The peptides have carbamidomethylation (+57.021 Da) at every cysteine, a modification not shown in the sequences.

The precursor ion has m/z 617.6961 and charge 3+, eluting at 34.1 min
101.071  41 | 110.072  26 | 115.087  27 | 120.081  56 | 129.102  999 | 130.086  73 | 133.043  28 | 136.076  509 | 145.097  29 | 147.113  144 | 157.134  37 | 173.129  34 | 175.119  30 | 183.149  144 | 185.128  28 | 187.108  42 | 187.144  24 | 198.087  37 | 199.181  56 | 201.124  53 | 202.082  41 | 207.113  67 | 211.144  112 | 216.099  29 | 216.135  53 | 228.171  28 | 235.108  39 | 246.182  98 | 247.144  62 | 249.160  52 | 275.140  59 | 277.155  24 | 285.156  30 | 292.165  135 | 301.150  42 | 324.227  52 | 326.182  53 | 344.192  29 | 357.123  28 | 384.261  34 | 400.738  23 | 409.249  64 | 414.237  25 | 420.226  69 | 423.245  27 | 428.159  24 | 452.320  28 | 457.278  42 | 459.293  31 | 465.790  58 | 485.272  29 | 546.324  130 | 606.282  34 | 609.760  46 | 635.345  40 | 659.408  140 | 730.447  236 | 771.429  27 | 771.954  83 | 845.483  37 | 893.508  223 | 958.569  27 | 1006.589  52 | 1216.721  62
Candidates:
- YKQSKPILYALSNVVK (prob. 99%)
Modified residues: none; Monoisotopic mass: 1850.0666 Da; Share of listed intensity explained: 84%; Backbone bonds with an ion: 12 of 15; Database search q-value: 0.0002; Observed mass: 1850.066 Da
Peak labels: {"129.102": "y1-H2O", "136.076": "imm(Y)", "730.447": "y7", "893.508": "y8", "183.149": "int(PI-CO)", "147.113": "y1", "659.408": "y6", "292.165": "b2", "546.324": "y5", "211.144": "int(PI)", "246.182": "y2", "771.954": "y14-NH3^2+", "130.086": "y1-NH3", "420.226": "b3", "207.113": "int(YA-CO)", "1216.721": "y11", "275.140": "b2-NH3", "201.124": "int(LS)", "326.182": "int(KQS-H2O)", "216.135": "int(SK)", "1006.589": "y9", "324.227": "int(PIL)", "249.160": "int(LY-CO)", "301.150": "int(SNV)", "101.071": "imm(Q)", "202.082": "int(SN)", "635.345": "b5", "235.108": "int(YA)", "845.483": "b7", "157.134": "int(AL-CO)", "198.087": "int(QS-H2O)", "173.129": "y3^2+", "459.293": "y4", "216.099": "int(QS)", "344.192": "int(KQS)", "452.320": "int(KPIL)", "185.128": "int(AL)", "228.171": "y2-H2O", "958.569": "b8", "423.245": "b7^2+", "414.237": "b7-H2O^2+", "277.155": "int(LY)"}

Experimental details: Source species: Salmo salar. The sample: material: blood serum. Protease: trypsin. Spectra were acquired by HCD fragmentation; the instrument was Q Exactive.